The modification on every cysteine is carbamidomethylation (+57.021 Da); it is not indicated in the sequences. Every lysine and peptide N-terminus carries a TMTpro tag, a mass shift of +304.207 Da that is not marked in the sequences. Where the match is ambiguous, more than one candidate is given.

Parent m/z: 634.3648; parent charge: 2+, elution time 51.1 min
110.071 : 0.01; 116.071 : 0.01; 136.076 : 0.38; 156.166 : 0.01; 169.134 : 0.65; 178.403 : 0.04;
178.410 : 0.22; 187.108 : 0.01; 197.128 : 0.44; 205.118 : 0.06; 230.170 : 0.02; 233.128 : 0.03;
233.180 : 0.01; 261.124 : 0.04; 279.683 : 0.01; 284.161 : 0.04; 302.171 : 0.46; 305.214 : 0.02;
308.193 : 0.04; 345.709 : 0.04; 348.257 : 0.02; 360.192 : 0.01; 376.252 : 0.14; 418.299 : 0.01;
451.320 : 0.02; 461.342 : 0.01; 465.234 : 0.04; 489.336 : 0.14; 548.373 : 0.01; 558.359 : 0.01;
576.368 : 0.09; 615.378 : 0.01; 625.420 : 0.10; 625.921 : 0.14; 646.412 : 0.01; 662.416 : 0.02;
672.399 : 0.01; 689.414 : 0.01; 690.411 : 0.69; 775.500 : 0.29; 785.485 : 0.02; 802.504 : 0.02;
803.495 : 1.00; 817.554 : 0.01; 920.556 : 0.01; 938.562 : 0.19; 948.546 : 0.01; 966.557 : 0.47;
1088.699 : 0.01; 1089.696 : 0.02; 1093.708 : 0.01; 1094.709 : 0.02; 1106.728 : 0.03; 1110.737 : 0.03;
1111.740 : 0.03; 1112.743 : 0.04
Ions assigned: 136.08 imm(Y), 169.13 int PV-CO, 187.11 y2-H2O, 197.13 int PV, 205.12 y2, 233.13 int YP-CO, 261.12 int YP, 284.16 y3-H2O, 302.17 y3, 305.21 cleaved tag, 348.26 a1, 360.19 int YPV, 376.25 b1, 461.34 a2, 465.23 y4, 489.34 b2, 548.37 a3, 558.36 b3-H2O, 576.37 b3, 615.38 b4-H2O, 662.42 a5, 672.40 b5-H2O, 690.41 b5, 775.50 a6, 785.49 b6-H2O, 803.50 b6, 938.56 a7, 948.55 b7-H2O, 966.56 b7
Best candidate: ALSGGLYPVS (confident)
Molecular formula: C52[13C]7H95N11[15N]2O17
Theoretical neutral mass: 1266.7144 Da
Precursor error: +0.5 ppm
Share of listed intensity explained: 85%
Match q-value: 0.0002
Protein match: Ornithine aminotransferase, mitochondrial (OAT, P04181)
Residues: 293-302
Organism: Homo sapiens
Measured neutral mass: 1266.715 Da
Termini: one end was not made by the enzyme
Residues the ladder does not order: V9-S10

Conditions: The biological material was derived from Homo sapiens. The sample: strain: HCT116; material: cell lysate; extract: soluble fraction after 48-58 °C heat gradient; multiplexed treatments: water control, O-acetyl-ADP-ribose, ADP-ribose, nicotinamide, NAD, AMP (1 mM each). The protein sample was treated with trypsin for digestion. MS instrument: Orbitrap Fusion Lumos | fragmentation: HCD.